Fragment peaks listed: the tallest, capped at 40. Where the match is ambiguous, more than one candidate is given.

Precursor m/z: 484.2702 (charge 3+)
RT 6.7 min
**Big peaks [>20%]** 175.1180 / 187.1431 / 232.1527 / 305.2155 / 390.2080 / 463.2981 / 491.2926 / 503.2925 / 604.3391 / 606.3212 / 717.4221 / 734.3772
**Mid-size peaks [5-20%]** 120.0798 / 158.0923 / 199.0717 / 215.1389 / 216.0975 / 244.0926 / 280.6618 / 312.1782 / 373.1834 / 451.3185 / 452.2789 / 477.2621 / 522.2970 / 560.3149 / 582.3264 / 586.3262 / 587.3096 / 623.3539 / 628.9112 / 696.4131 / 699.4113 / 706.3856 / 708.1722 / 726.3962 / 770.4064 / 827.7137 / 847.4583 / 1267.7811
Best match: (+304.21)-WDQLTLSQR
Confidence: 99%
Next best: none
Mods: a TMTpro tag on the N-terminus
Molecular formula: C58[13C]7H104N16[15N]2O19
Matched intensity: 75%
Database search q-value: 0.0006
Protein match: Metalloproteinase inhibitor 3 (TIMP3, P35625)
Organism: Homo sapiens
Peak identities:
604.3391  y5
734.3772  b3
503.2925  y4
390.2080  y3
491.2926  b1
717.4221  y6
606.3212  b2
175.1180  y1
305.2155  intact tag
187.1431  internal LT-CO
463.2981  a1
244.0926  internal DQ
847.4583  b4
215.1389  internal LT
216.0975  internal SQ
699.4113  y6-H2O
373.1834  y3-NH3
706.3856  a3
587.3096  y5-NH3
586.3262  y5-H2O
158.0923  y1-NH3

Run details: Species sampled: Homo sapiens. For digestion, trypsin was used. Spectra were acquired by HCD fragmentation; the instrument was Orbitrap Astral.